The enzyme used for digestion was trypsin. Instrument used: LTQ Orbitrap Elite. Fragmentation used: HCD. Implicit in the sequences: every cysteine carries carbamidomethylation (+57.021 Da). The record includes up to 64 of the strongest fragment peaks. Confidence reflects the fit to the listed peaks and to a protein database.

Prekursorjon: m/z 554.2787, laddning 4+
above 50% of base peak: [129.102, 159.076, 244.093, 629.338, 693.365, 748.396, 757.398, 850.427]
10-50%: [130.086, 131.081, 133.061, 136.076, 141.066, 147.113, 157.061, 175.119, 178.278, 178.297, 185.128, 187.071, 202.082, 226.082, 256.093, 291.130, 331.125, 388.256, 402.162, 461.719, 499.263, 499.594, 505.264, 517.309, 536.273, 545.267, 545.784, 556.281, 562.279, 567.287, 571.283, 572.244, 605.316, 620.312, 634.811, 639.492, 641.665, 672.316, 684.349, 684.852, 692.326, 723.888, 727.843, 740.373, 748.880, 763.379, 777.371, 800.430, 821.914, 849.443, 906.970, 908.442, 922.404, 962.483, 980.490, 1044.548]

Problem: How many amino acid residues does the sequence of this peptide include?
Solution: A total of 21 residues.

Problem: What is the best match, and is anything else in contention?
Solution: {"ASDQLGEQQGRPFSSTHAAVK": "very high, 99%"}

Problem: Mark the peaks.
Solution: [(129.102, "y1-H2O+"), (130.086, "y1-NH3+"), (131.081, "a2+"), (141.066, "b2-H2O+"), (147.113, "y1+"), (159.076, "b2+"), (187.071, "int(GE)"), (244.093, "int(DQ)"), (256.093, "b3-H2O+"), (331.125, "int(SDQ)"), (388.256, "y4+"), (402.162, "b4+"), (505.264, "y14+++"), (567.287, "y16+++"), (629.338, "y12++"), (684.852, "y13-NH3++"), (693.365, "y13++"), (748.396, "y14-H2O++"), (748.880, "y14-NH3++"), (757.398, "y14++"), (800.430, "y8+"), (821.914, "y15++"), (850.427, "y16++"), (906.970, "y17++"), (962.483, "y18-NH3++"), (1044.548, "y10+")]